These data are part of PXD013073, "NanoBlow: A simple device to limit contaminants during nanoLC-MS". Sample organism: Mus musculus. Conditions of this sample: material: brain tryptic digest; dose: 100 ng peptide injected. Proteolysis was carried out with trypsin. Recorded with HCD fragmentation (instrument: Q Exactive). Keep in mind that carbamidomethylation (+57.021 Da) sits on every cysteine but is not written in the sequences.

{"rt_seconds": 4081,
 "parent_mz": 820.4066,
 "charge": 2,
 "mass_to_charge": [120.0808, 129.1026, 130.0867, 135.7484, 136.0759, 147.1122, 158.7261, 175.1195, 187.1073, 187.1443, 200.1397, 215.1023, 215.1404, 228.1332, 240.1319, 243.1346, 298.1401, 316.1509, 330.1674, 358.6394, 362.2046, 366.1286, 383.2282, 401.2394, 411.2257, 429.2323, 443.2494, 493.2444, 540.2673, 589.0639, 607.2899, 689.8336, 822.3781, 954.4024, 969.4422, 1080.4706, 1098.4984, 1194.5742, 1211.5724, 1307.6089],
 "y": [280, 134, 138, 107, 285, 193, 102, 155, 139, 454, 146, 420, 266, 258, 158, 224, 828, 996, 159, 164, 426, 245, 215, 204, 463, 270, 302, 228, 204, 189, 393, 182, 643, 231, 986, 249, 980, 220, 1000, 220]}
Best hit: VDTILEFSQNMNTK
Reliability: 0.99
Modifications: none
Calculated monoisotopic mass: 1638.7923 Da
Intensity explained: 77%
Cleavages seen: 10 of 13
Protein: Exportin-1 (Xpo1, Q6P5F9)
Location: 63-76
Species: Mus musculus
Neutral mass: 1638.799 Da
Order taken from the database: V1-D2, S8-Q9, N12-T13
Peak labels:
1211.5724: y10
316.1509: b3
969.4422: y8
1098.4984: y9
298.1401: b3-H2O
822.3781: y7
411.2257: b4-H2O
187.1443: int TI-CO
362.2046: y3
215.1023: b2
607.2899: y5
443.2494: int DTIL
120.0808: immonium F
429.2323: b4
215.1404: int TI
1080.4706: y9-H2O
493.2444: y4
243.1346: int LE
401.2394: a4
147.1122: y1
330.1674: int DTI
187.1073: a2
130.0867: y1-NH3
129.1026: y1-H2O